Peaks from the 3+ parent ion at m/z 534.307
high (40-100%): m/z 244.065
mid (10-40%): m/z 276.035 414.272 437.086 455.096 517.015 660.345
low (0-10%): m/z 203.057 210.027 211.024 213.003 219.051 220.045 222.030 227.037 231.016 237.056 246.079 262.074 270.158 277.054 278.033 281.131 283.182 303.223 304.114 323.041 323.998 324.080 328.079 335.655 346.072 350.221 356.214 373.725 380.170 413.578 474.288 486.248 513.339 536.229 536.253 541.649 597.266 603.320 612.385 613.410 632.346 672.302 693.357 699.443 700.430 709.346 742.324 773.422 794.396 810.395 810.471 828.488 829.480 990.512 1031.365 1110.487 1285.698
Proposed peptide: RFGLEGLESVVPGIK
Probability correct: 0.99
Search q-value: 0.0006; From protein: 2-oxoglutarate dehydrogenase, mitochondrial (KGD1, P20967); Protein positions: 271-285; Organism: Saccharomyces cerevisiae; Measured neutral mass: 1599.899 Da; Residues whose order the peaks leave open: R1-L4, S9-V10, P12-K15
Peak labels:
| m/z | ion |
|---|---|
| 414.272 | y4 |
| 513.339 | y5 |
| 699.443 | y7 |
| 350.221 | y7++ |
| 828.488 | y8 |
| 474.288 | b4 |
| 603.320 | b5 |
| 660.345 | b6 |
| 773.422 | b7 |
| 810.471 | y8-H2O |
| 486.248 | b9-H2O++ |
| 632.346 | a6 |

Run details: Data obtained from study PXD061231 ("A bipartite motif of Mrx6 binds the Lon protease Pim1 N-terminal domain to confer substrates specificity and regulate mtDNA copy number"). The sample derives from Saccharomyces cerevisiae. Recorded for this sample: material: mitochondria. Protease for the digest: trypsin. Tandem mass spectra were obtained on impact II. Where isotope peaks gave a fragment's charge, it was converted to its singly charged m/z.